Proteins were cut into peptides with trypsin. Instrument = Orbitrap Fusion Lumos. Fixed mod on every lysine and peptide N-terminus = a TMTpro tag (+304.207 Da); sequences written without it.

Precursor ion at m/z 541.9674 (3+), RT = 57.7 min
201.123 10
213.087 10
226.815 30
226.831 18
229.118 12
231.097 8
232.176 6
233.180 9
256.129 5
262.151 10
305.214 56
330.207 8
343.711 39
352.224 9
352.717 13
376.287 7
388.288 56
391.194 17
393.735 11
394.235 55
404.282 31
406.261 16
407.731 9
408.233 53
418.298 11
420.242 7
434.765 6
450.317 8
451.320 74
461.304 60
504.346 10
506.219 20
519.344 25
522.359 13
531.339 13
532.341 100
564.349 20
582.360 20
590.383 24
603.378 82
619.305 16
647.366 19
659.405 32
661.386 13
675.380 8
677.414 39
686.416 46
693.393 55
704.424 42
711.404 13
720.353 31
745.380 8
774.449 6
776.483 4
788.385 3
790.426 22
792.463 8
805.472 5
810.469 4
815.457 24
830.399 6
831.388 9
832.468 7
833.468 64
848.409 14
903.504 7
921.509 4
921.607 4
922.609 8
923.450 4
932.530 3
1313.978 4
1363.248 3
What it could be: {"TLASVQTLDESR": "firm, 99%"}
Chemical formula: C62[13C]7H119N17[15N]2O25
Precursor error: +0.2 ppm
Share of listed intensity explained: 21%
Precursor neutral mass: 1622.880 Da
Annotated peaks:
262.151: y(2)
305.214: intact tag
391.194: y(3)
406.261: b(1)
506.219: y(4)
519.344: b(2)
590.383: b(3)
619.305: y(5)
659.405: b(4)-H2O
677.414: b(4)
720.353: y(6)
776.483: b(5)
830.399: y(7)-H2O
831.388: y(7)-NH3
848.409: y(7)